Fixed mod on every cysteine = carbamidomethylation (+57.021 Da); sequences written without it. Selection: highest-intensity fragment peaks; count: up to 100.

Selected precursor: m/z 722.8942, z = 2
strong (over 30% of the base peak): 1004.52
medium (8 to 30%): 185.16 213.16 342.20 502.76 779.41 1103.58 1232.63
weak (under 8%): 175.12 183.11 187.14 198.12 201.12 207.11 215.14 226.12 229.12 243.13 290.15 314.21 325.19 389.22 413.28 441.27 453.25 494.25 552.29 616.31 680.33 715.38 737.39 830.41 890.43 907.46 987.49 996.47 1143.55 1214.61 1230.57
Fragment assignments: 1004.52 y8+, 342.20 b3+, 213.16 b2+, 185.16 a2+, 1232.63 y10+, 502.76 y8++, 1103.58 y9+, 779.41 y6+, 175.12 y1+, 226.12 int. PQ, 907.46 y7+, 680.33 y5+, 243.13 int. IE, 201.12 int. EV-CO, 987.49 y8-NH3+, 325.19 int. VPQ, 413.28 a4+, 494.25 y8-NH3++, 1214.61 y10-H2O+, 215.14 int. IE-CO, 453.25 int. PQVQ, 715.38 int. PQVQYV, 616.31 int. PQVQY, 229.12 int. EV, 441.27 b4+, 198.12 int. PQ-CO, 290.15 y2+, 314.21 a3+
Candidate sequences: {"VIEVPQVQYVDR": "confident, 99%"}
Modified residues: none
Formula: C65H105N17O20
Error: +1.2 ppm
Explained intensity: 89%
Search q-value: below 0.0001
From protein: Alveolin domain containing intermediate filament IMC4 (ALV4, A0A125YPZ0)
Precursor neutral mass: 1443.774 Da
Residues whose order the peaks leave open: V1-I2, Q8-V10

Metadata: Material from Toxoplasma gondii ME49 was analysed. Conditions of this sample: strain: ME49; extract: in-gel tryptic digest. Proteolysis was carried out with trypsin. Note that the instrument was Orbitrap Eclipse.